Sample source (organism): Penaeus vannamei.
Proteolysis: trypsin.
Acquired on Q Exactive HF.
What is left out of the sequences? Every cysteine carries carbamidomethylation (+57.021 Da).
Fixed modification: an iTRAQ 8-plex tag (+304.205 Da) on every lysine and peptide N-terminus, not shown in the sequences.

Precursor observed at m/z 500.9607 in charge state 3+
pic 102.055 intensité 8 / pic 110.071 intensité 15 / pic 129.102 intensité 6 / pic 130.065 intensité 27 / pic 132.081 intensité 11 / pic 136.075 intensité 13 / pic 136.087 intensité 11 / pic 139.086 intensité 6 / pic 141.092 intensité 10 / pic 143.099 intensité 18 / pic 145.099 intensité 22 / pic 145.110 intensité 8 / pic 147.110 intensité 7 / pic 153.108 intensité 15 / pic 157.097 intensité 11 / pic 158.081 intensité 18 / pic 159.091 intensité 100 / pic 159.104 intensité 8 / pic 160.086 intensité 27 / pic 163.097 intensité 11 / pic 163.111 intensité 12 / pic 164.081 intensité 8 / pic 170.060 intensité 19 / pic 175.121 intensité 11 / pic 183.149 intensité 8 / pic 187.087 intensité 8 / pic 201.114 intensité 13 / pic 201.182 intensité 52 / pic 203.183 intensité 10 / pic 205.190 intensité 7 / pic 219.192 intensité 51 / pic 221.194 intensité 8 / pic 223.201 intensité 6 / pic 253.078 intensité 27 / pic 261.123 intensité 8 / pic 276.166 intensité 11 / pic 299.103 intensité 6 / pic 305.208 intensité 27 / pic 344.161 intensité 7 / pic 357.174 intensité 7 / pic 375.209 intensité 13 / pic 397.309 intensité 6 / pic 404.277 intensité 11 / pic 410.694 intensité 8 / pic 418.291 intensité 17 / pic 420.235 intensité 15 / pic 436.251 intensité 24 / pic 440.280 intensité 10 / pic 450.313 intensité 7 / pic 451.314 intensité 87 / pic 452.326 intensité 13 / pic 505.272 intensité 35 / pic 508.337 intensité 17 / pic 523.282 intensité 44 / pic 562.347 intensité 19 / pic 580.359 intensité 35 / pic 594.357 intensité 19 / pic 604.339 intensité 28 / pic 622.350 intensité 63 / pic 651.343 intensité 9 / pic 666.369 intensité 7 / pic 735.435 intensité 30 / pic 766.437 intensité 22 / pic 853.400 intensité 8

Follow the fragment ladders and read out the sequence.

Taking the precursor at m/z 500.9607 with its charge of 3+, we get a neutral mass of 1499.860 Da.

y ladder, read from the C-terminal end, beginning with water plus a proton (19.018):
y1 451.314: +432.296 = K(+304.21)
y2 580.359: +129.045 = E
y3 766.437: +186.078 = W
From the end of the y ladder to the whole peptide (MH+): 734.43 = a gap of unknown composition

b series | from N-terminus | start H+ (1.007):
b1 436.251: +435.244 = M with the terminal +304.21
b2 523.282: +87.031 = S
b3 622.350: +99.068 = V
b4 735.435: +113.085 = L/I
Step from the last b ion to MH+ less water: 747.42 = a gap of unknown composition

Peptide matched to the spectrum: MSVIWEK, computed mass 1499.863 Da. The steps do not tell L from I, so the letters chosen there are not shown by the ladders.

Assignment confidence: almost certain, 98%
Ion assignments: Imm-E at 102.055 | Imm-W at 159.091 | cleaved tag at 305.208 | y3-NH3++ at 375.209 | b1+ at 436.251 | y1+ at 451.314 | b2-H2O+ at 505.272 | b2+ at 523.282 | y2-H2O+ at 562.347 | y2+ at 580.359 | a3+ at 594.357 | b3-H2O+ at 604.339 | b3+ at 622.350 | b4+ at 735.435 | y3+ at 766.437